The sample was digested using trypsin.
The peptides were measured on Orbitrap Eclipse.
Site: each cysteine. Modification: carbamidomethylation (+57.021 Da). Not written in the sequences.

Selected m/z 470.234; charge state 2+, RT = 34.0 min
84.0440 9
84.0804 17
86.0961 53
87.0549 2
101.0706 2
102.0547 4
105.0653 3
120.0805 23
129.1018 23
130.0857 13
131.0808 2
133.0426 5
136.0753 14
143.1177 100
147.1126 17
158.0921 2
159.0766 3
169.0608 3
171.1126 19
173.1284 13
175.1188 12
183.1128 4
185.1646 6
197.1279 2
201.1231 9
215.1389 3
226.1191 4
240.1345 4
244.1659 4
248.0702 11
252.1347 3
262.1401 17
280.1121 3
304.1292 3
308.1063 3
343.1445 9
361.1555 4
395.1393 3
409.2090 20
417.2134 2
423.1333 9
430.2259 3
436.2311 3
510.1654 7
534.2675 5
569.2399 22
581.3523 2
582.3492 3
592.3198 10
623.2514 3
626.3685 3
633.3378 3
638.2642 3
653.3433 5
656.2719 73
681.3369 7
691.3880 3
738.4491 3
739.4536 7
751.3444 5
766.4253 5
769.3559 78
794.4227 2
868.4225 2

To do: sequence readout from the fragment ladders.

Precursor at m/z 470.234 and 2+, hence neutral mass 938.453 Da.

The y-ion series, read from the C-terminus, with a start of 19.018 (water plus a proton):
y1 147.1126: +128.0948 = K
y2 262.1401: +115.0275 = D
y3 409.2090: +147.0689 = F
y4 569.2399: +160.0309 = C(+57.02)
y5 656.2719: +87.0320 = S
y6 769.3559: +113.0840 = L/I
y7 868.4225: +99.0666 = V
The whole peptide (MH+) lies 71.04 above the last y ion, matching A

matched_peptide = AVISCFDK; calculated_mass = 938.453 Da. The masses do not tell L from I, so that choice is not read from the ladders.

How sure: very strong, 99%
Peak identities:
a2 143.1177
y6 769.3559
y5 656.2719
imm. L/I 86.0961
y1-H2O 129.1018
imm. F 120.0805
y4 569.2399
y3 409.2090
b2 171.1126
y1 147.1126
imm. K-NH3 84.0804
y2 262.1401
y1-NH3 130.0857
internal IS-CO 173.1284
internal SC 248.0702
internal CFD 423.1333
internal IS 201.1231
internal ISC-H2O 343.1445
internal SCFD 510.1654
y6-H2O 751.3444
imm. C(cam) 133.0426
internal IS-H2O 183.1128
internal ISC 361.1555
internal CF-CO 280.1121
internal CF 308.1063
y5-H2O 638.2642
internal SCF 395.1393
y7 868.4225